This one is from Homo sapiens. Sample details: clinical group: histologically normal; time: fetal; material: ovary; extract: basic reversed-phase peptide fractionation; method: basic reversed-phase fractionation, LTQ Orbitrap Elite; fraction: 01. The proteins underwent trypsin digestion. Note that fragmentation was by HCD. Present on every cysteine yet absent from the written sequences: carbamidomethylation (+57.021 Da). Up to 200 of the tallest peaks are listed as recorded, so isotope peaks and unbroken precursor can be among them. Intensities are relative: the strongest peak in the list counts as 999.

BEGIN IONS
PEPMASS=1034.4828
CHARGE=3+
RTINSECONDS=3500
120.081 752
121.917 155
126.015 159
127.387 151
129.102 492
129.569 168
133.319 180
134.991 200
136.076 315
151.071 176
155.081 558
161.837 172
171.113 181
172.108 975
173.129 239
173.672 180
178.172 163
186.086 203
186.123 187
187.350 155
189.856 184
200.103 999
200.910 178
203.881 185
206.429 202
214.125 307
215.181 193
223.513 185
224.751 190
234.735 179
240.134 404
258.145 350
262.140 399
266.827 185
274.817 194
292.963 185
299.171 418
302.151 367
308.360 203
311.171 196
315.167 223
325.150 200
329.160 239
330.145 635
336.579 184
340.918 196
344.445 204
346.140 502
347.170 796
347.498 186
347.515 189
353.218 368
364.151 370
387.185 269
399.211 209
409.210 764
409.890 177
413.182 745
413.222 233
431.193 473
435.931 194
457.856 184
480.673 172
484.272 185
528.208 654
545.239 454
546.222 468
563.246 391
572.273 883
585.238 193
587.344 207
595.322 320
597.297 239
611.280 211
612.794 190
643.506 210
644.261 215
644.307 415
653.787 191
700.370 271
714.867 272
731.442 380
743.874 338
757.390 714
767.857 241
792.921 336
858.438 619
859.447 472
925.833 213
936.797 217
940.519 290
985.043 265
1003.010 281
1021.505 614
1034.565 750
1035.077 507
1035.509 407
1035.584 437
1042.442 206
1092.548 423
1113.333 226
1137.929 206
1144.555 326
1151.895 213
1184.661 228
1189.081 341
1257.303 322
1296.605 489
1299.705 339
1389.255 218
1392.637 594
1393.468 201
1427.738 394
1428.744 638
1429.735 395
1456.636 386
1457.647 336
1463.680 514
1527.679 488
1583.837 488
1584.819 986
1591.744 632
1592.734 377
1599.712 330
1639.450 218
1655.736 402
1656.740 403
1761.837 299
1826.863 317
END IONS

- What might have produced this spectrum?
  QAFTDVATGSLGQGLGAACGM[Oxidation]AYTGKYFDK (confidence 0.99)

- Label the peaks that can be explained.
  imm(F) 120.081, y1-H2O 129.102, imm(Y) 136.076, a2 172.108, b2 200.103, internal GSL-H2O 240.134, internal GSL 258.145, y2 262.140, internal LGQ 299.171, internal GSLG 315.167, b3-H2O 329.160, b3-NH3 330.145, internal FTD-H2O 346.140, b3 347.170, internal FTD 364.151, y3 409.210, b4-NH3 431.193, b5-H2O 545.239, b5-NH3 546.222, b5 563.246, y4 572.273, y10-H2O++ 611.280, b6-H2O 644.307, y5 700.370, y6 757.390, y7 858.438, y7 13C 859.447, y8 1021.505, y9 1092.548, y11 1296.605, y12-CH4SO 1392.637, b15-H2O 1428.744, b15-H2O 13C 1429.735, y12 1456.636, y12 13C 1457.647, y13-CH4SO 1463.680, y13 1527.679, y15 1655.736, y15 13C 1656.740, y17-CH4SO 1761.837

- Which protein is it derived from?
  Transketolase (TKT, P29401), residues 115 to 144.

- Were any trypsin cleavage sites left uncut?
  Missed after K26; count 1.

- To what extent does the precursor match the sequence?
  m/z (calc) = 1034.4830; error = -0.1 ppm.